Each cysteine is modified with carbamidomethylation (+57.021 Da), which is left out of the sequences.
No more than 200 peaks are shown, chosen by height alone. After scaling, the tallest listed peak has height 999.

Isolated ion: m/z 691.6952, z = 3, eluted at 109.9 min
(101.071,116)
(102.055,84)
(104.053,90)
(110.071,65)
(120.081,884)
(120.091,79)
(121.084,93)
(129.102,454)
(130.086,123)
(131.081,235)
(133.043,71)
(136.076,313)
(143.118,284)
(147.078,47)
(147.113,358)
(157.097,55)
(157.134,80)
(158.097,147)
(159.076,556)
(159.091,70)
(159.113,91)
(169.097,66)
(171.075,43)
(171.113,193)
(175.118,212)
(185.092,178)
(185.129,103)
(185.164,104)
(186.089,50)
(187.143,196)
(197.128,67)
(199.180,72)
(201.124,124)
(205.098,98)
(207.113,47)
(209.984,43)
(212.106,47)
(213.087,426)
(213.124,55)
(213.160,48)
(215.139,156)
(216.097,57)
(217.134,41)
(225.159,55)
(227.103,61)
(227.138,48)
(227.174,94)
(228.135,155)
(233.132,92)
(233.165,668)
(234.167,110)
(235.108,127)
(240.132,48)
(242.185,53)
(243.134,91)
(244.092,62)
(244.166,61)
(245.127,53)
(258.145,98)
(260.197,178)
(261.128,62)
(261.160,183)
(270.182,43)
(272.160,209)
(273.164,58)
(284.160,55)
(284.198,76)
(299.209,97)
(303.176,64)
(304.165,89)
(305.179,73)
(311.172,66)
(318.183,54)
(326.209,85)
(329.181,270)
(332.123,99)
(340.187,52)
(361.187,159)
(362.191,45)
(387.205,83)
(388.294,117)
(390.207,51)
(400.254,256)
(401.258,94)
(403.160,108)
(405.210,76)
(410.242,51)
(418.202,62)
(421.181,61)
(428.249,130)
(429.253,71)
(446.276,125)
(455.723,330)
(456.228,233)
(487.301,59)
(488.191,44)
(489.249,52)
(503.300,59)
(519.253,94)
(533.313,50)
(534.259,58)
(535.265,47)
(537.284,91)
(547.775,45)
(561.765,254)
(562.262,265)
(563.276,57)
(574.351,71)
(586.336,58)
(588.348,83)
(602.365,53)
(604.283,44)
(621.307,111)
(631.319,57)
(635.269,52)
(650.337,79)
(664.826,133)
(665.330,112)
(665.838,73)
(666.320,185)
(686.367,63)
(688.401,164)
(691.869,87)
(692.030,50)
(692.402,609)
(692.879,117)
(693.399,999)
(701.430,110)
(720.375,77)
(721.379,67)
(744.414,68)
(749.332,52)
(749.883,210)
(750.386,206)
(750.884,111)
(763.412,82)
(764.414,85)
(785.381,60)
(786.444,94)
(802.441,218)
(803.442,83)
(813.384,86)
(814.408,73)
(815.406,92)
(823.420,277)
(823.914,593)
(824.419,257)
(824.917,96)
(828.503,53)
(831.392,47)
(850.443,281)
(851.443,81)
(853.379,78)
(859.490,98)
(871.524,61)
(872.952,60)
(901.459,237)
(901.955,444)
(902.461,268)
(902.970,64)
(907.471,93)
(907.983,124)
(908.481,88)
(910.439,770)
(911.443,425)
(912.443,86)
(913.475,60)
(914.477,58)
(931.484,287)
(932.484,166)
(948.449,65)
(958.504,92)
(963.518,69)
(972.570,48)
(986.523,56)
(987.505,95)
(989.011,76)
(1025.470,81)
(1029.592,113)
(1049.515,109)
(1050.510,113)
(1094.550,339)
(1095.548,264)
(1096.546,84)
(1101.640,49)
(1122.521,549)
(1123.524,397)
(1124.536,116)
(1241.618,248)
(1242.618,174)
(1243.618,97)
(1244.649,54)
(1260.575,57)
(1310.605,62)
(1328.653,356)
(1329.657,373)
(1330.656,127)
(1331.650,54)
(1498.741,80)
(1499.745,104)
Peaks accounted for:
y1 147.113
y2 260.197
y3 388.294
y5 574.351
y6 688.401
y7 802.441
y8 931.484
y9 1094.550
y9^2 547.775
y10 1241.618
y10^2 621.307
y11 1328.653
y11^2 664.826
y13 1498.741
y13^2 749.883
y14^2 823.420
y15^2 872.952
y16^2 901.459
y18^2 986.523
b2 159.076
b3 272.160
b4 329.181
b5 428.249
y1-H2O 129.102
y1-NH3 130.086
y2-H2O 242.185
y8-H2O 913.475
y14-H2O^2 814.408
b4-H2O 311.172
b5-H2O 410.242
a2 131.081
a3 244.166
a5 400.254
int GLG 228.135
int GLS 258.145
int LGV 270.182
int GVF 304.165
int FGL 318.183
int GVFG 361.187
int FGLS 405.210
E immonium 102.055
F immonium 120.081
Y immonium 136.076
F immonium isotope 121.084
b3 isotope 273.164
int GVFG isotope 362.191
a5 isotope 401.258
b5 isotope 429.253
y11^2 isotope 665.330
y11^2 2nd isotope 665.838
y13^2 isotope 750.386
y13^2 2nd isotope 750.884
y7 isotope 803.442
y16^2 isotope 901.955
y16^2 2nd isotope 902.461
y16^2 3rd isotope 902.970
y8-H2O isotope 914.477
y8 isotope 932.484
y9 isotope 1095.548
y9 2nd isotope 1096.546
y10 isotope 1242.618
y10 2nd isotope 1243.618
y11 isotope 1329.657
y11 2nd isotope 1330.656
y11 3rd isotope 1331.650
y13 isotope 1499.745
Proposed sequence: TGLGVFGLSFYENNADKLK
Match probability: 99%
Mods: none
Elemental formula: C95H145N23O29
Error: +2.9 ppm
Intensity explained: 40%
Stretches of unproven order: G7-L8, A15-D16
Likely co-fragmented peptide: FIPDPFFTEGGR (2+), giving y1 175.118, b2 261.160, y4 418.202, y5 519.253, y6 666.320, y7 813.384, y8 910.439, y9 1025.470, y10 1122.521

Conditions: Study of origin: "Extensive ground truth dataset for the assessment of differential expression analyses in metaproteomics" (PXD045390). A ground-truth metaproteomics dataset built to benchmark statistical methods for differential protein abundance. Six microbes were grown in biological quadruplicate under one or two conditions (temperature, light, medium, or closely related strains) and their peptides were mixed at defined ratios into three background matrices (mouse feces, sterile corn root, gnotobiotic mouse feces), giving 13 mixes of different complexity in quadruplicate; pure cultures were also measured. Enzyme: trypsin. Spectra were recorded on Orbitrap Exploris 480 using HCD fragmentation.